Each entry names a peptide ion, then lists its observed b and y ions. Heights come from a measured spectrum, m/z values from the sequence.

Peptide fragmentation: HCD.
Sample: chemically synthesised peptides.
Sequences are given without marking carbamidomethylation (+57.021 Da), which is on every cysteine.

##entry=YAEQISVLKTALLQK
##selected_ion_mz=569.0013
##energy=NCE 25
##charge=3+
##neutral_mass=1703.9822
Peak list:
735.948 / 100 = y(13)^2
771.467 / 57 = y(14)^2
235.108 / 31 = b(2)
671.427 / 21 = y(12)^2
607.398 / 13 = y(11)^2
550.856 / 11 = y(10)^2
673.424 / 5 = y(6)
364.150 / 5 = b(3)
147.113 / 3 = y(1)
801.519 / 3 = y(7)
1100.704 / 2 = y(10)
914.603 / 2 = y(8)
492.209 / 2 = b(4)
501.340 / 2 = y(4)
457.805 / 2 = y(8)^2
275.171 / 2 = y(2)
572.377 / 2 = y(5)
388.255 / 2 = y(3)
507.340 / 2 = y(9)^2
605.293 / 1 = b(5)
401.263 / 1 = y(7)^2
1013.672 / 1 = y(9)
1213.788 / 1 = y(11)
791.393 / 1 = b(7)
692.325 / 1 = b(6)
567.314 / 1 = b(10)^2
904.477 / 1 = b(8)
337.216 / 1 = y(6)^2
659.374 / 1 = b(12)^2
602.832 / 1 = b(11)^2
715.916 / 1 = b(13)^2
779.946 / 1 = b(14)^2
1317.741 / 1 = b(12)
//

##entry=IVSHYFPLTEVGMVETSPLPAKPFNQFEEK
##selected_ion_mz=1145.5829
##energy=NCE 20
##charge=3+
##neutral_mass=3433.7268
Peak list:
600.314 / 100 = b(5)
747.382 / 97 = b(6)
1344.683 / 90 = y(24)^2
1046.525 / 66 = y(18)^2
1418.217 / 66 = y(25)^2
1124.570 / 54 = y(20)^2
1038.489 / 32 = y(8)
680.325 / 28 = y(5)
1499.749 / 27 = y(26)^2
866.949 / 25 = y(15)^2
437.251 / 23 = b(4)
1544.811 / 23 = y(13)
672.353 / 22 = b(12)^2
667.841 / 19 = y(11)^2
//

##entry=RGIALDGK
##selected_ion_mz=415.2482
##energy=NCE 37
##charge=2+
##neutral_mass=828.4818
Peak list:
204.134 / 100 = y(2)
147.113 / 80 = y(1)
398.251 / 72 = b(4)
626.362 / 70 = b(6)
511.335 / 38 = b(5)
319.161 / 27 = y(3)
683.383 / 17 = b(7)
327.214 / 15 = b(3)
//

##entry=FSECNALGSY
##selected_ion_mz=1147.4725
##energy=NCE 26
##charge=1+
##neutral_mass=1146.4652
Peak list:
709.261 / 100 = b(6)
822.345 / 72 = b(7)
966.399 / 30 = b(9)
879.367 / 25 = b(8)
784.329 / 18 = y(7)
638.224 / 17 = b(5)
524.181 / 12 = b(4)
624.299 / 10 = y(6)
913.372 / 6 = y(8)
235.108 / 3 = b(2)
//

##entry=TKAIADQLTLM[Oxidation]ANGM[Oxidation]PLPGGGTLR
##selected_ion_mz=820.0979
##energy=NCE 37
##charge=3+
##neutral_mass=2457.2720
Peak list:
657.368 / 100 = y(7)
867.505 / 81 = y(9)
175.119 / 14 = y(1)
560.315 / 12 = y(6)
230.150 / 11 = b(2)
329.188 / 10 = y(7)^2
301.187 / 10 = b(3)
414.271 / 5 = b(4)
841.478 / 5 = b(8)
728.394 / 5 = b(7)
770.452 / 5 = y(8)
942.525 / 4 = b(9)
1055.609 / 4 = b(10)
600.335 / 3 = b(6)
503.294 / 3 = y(5)
1071.562 / 3 = y(11)
485.308 / 2 = b(5)
446.272 / 2 = y(4)
288.203 / 2 = y(2)
//

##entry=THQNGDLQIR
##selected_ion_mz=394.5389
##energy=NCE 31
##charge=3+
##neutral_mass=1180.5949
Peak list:
416.262 / 100 = y(3)
288.203 / 88 = y(2)
175.119 / 79 = y(1)
529.346 / 64 = y(4)
239.114 / 61 = b(2)
653.264 / 40 = b(6)
367.172 / 23 = b(3)
644.373 / 15 = y(5)
538.237 / 13 = b(5)
481.215 / 9 = b(4)
269.622 / 8 = b(5)^2
//

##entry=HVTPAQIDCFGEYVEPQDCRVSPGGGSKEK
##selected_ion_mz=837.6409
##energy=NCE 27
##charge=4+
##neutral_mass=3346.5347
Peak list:
801.389 / 100 = y(15)^2
915.444 / 84 = y(17)^2
1090.008 / 71 = y(20)^2
865.910 / 60 = y(16)^2
996.976 / 59 = y(18)^2
634.331 / 45 = b(6)
1061.497 / 27 = y(19)^2
862.442 / 24 = b(8)
1355.605 / 20 = b(12)
829.374 / 18 = y(22)^3
1022.472 / 18 = b(9)
747.415 / 16 = b(7)
759.838 / 13 = b(13)^2
431.725 / 13 = b(8)^2
506.272 / 13 = b(5)
1169.541 / 12 = b(10)
374.211 / 12 = b(7)^2
678.306 / 11 = b(12)^2
338.182 / 10 = b(3)
534.595 / 10 = y(15)^3
759.400 / 10 = y(8)
1243.557 / 10 = y(22)^2
147.113 / 9 = y(1)
613.785 / 8 = b(11)^2
1301.071 / 7 = y(23)^2
809.372 / 6 = b(14)^2
585.274 / 6 = b(10)^2
776.030 / 6 = y(21)^3
1357.613 / 5 = y(24)^2
631.320 / 5 = y(12)^2
317.669 / 5 = b(6)^2
237.135 / 5 = b(2)
//

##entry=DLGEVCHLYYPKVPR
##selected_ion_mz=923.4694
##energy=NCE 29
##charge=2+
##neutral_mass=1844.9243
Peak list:
596.388 / 100 = y(5)
922.515 / 92 = y(7)
272.172 / 67 = y(2)
759.451 / 61 = y(6)
865.956 / 53 = y(14)^2
1035.599 / 47 = y(8)
809.414 / 41 = y(13)^2
1087.488 / 39 = b(9)
1332.688 / 36 = y(10)
415.182 / 35 = b(4)
716.382 / 34 = y(11)^2
1250.551 / 31 = b(10)
1172.657 / 31 = y(9)
666.848 / 30 = y(10)^2
811.340 / 26 = b(7)
286.140 / 20 = b(3)
514.251 / 18 = b(5)
586.832 / 14 = y(9)^2
371.240 / 9 = y(3)
674.281 / 8 = b(6)
175.119 / 6 = y(1)
229.118 / 5 = b(2)
//

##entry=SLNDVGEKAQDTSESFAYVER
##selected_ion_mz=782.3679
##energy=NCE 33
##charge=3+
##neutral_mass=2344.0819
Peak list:
871.431 / 100 = y(7)
637.330 / 88 = y(5)
566.293 / 66 = y(4)
784.399 / 60 = y(6)
201.123 / 59 = b(2)
430.193 / 51 = b(4)
175.119 / 48 = y(1)
1087.505 / 43 = y(9)
1000.473 / 39 = y(8)
403.230 / 35 = y(3)
1303.580 / 32 = y(11)
1502.676 / 29 = y(13)
908.921 / 27 = y(16)^2
1188.553 / 27 = y(10)
1431.639 / 22 = y(12)
958.455 / 21 = y(17)^2
304.162 / 19 = y(2)
1072.990 / 19 = y(19)^2
315.166 / 18 = b(3)
815.889 / 18 = y(14)^2
1015.969 / 10 = y(18)^2
529.262 / 10 = b(5)
//

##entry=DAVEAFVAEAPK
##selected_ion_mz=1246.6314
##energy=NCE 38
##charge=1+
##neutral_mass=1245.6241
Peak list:
244.166 / 100 = y(2)
486.219 / 91 = b(5)
286.140 / 83 = b(3)
415.182 / 69 = b(4)
187.071 / 53 = b(2)
633.288 / 37 = b(6)
315.203 / 31 = y(3)
147.113 / 21 = y(1)
515.282 / 17 = y(5)
732.356 / 10 = b(7)
444.245 / 10 = y(4)
614.351 / 6 = y(6)
803.393 / 2 = b(8)
761.419 / 2 = y(7)
832.456 / 1 = y(8)
//

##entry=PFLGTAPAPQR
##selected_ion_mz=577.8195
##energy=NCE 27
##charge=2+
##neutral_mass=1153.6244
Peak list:
568.320 / 100 = y(5)
797.426 / 83 = y(8)
245.128 / 81 = b(2)
910.510 / 80 = y(9)
639.357 / 29 = y(6)
358.213 / 28 = b(3)
740.405 / 23 = y(7)
587.319 / 17 = b(6)
1057.579 / 14 = y(10)
415.234 / 11 = b(4)
175.119 / 9 = y(1)
400.230 / 8 = y(3)
516.282 / 7 = b(5)
471.267 / 4 = y(4)
455.759 / 3 = y(9)^2
//

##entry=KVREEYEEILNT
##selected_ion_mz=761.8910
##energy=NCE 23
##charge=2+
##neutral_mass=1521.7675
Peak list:
645.340 / 100 = b(10)^2
702.362 / 98 = b(11)^2
588.798 / 98 = b(9)^2
234.108 / 35 = y(2)
1176.589 / 32 = b(9)
1289.674 / 26 = b(10)
532.256 / 24 = b(8)^2
347.193 / 18 = y(3)
1063.505 / 16 = b(8)
934.463 / 7 = b(7)
642.357 / 5 = b(5)
805.420 / 4 = b(6)
460.277 / 4 = y(4)
120.066 / 2 = y(1)
467.735 / 2 = b(7)^2
384.272 / 2 = b(3)
513.314 / 1 = b(4)
648.309 / 1 = y(10)^2
718.362 / 1 = y(6)
//

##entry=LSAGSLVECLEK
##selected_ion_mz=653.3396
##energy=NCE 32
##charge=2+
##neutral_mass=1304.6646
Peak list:
777.381 / 100 = y(6)
1034.519 / 81 = y(9)
1105.556 / 80 = y(10)
678.313 / 71 = y(5)
201.123 / 68 = b(2)
1192.588 / 57 = y(11)
890.465 / 51 = y(7)
549.270 / 42 = y(4)
977.497 / 39 = y(8)
147.113 / 20 = y(1)
276.155 / 14 = y(2)
329.182 / 12 = b(4)
389.239 / 12 = y(3)
416.214 / 7 = b(5)
553.282 / 5 = y(10)^2
//